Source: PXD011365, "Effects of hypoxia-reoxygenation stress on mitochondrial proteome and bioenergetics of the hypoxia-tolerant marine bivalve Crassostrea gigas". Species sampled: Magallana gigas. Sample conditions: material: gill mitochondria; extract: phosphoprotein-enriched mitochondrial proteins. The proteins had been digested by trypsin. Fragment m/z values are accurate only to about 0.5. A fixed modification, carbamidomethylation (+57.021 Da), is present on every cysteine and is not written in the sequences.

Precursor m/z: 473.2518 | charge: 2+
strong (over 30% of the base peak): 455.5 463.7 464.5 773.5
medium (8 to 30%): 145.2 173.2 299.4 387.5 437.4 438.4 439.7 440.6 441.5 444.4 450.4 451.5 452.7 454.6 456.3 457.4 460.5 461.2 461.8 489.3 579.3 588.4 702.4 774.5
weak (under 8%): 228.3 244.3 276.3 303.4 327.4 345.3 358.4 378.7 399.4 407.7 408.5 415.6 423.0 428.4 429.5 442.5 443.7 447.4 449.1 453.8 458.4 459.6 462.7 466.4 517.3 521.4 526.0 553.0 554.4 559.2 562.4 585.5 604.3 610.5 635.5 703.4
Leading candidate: TAANVNVEK
Confidence: almost certain
Modifications: none | Calculated mass: 944.4927 Da | Explained intensity: 39% | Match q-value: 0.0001 | Measured neutral mass: 944.489 Da | Residues the ladder does not order: T1-A2, N6-V7, E8-K9
Peak identities: y2 = 276.3, y4 = 489.3, y5 = 588.4, y6 = 702.4, y7 = 773.5, y7^2+ = 387.5, b2 = 173.2, b3 = 244.3, a2 = 145.2, p-H2O^2+ = 464.5, y6 isotope = 703.4, y7 isotope = 774.5